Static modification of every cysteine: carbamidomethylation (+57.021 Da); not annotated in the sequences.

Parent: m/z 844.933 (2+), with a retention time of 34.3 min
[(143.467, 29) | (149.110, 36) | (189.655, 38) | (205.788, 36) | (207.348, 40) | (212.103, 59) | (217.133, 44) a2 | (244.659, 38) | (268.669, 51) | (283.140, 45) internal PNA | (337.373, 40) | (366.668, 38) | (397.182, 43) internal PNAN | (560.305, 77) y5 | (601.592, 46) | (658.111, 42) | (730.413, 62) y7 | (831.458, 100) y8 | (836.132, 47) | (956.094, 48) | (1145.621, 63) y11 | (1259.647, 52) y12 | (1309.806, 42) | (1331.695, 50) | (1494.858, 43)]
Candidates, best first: {"FPNANSNITGIGNLEK": "90%"}
Chemical formula: C73H117N21O25; Bonds covered: 5 of 15; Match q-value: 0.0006

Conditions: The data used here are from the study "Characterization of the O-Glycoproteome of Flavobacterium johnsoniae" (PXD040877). Source species: Flavobacterium johnsoniae UW101. Experimental condition: strain: UW101; extract: SDS-PAGE gel bands, trypsin digest. For digestion, trypsin was used. These spectra were measured on Orbitrap Fusion Lumos.